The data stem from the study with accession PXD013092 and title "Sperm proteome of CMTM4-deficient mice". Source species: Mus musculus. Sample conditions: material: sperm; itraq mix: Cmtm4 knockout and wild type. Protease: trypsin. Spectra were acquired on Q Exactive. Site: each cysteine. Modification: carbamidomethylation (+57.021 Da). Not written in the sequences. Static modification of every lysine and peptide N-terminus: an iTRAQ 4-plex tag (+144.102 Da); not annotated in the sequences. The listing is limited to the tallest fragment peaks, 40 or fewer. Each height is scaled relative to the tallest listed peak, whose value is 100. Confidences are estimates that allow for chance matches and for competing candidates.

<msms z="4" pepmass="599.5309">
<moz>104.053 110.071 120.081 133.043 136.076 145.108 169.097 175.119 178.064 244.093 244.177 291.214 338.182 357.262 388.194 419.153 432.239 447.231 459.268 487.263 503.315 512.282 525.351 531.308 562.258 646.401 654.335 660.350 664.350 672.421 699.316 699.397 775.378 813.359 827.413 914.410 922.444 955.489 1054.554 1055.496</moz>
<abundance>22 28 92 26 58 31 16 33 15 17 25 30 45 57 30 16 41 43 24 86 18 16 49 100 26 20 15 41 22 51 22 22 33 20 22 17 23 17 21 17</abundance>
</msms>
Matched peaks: M immonium at 104.053 | H immonium at 110.071 | F immonium at 120.081 | C(cam) immonium at 133.043 | cleaved tag at 145.108 | y(1) at 175.119 | internal AGD at 244.093 | b(1) at 244.177 | b(2) at 357.262 | y(5) at 447.231 | b(4) at 525.351 | y(6) at 562.258 | b(5) at 672.421 | y(7) at 699.316 | y(8) at 813.359 | y(9) at 914.410
First choice: VIPAFMCQAGDFTNHN[Deamidated]GTGGR, 0.99
Modifications: deamidation on N16; Chemical formula: C99[13C]3H155N30[15N]O32S2; Theoretical neutral mass: 2394.0967 Da; Precursor error: -0.9 ppm; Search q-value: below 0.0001; Protein match: Peptidyl-prolyl cis-trans isomerase F, mitochondrial (Ppif, Q99KR7)